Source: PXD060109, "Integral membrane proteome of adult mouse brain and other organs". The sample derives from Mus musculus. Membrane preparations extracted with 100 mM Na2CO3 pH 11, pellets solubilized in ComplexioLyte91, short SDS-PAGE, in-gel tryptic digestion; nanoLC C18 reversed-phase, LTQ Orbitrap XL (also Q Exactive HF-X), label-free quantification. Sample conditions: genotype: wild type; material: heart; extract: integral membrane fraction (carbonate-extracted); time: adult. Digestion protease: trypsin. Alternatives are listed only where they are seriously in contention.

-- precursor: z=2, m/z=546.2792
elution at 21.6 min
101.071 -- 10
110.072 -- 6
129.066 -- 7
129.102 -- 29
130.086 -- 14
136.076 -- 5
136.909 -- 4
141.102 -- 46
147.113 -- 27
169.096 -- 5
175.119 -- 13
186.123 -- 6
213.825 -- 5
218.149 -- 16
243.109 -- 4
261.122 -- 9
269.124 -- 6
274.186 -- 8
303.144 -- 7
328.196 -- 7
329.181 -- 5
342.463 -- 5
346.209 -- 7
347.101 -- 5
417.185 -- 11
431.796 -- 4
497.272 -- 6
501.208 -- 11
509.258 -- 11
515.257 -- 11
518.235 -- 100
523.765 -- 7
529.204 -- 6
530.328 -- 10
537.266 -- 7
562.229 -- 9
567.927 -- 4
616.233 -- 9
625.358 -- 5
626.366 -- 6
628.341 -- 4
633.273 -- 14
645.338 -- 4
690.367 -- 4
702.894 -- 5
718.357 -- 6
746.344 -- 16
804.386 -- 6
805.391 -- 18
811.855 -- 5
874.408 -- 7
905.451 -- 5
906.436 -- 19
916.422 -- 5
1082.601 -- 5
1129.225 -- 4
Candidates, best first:
- K[Carbamidomethyl]TC[Carbamidomethyl]DALQAK | 80%
- [Carbamidomethyl]-KTC[Carbamidomethyl]DALQAK | 10%
These differ only in where the modification sits.
Protein: NAD(P) transhydrogenase, mitochondrial (Nnt, Q61941)
Residues: 1071-1079
Taxon: Mus musculus
Observed mass: 1090.544 Da
Annotated peaks (top candidate): 101.071 -> immonium Q | 129.102 -> y1-18 | 130.086 -> y1-17 | 147.113 -> y1 | 218.149 -> y2 | 328.196 -> y3-18 | 329.181 -> y3-17 | 346.209 -> y3 | 347.101 -> internal C[Carbamidomethyl]DA | 530.328 -> y5 | 537.266 -> parent-18^2 | 562.229 -> b4 | 616.233 -> b5-17 | 633.273 -> b5 | 718.357 -> a6 | 746.344 -> b6 | 805.391 -> y7 | 874.408 -> b7 | 906.436 -> y8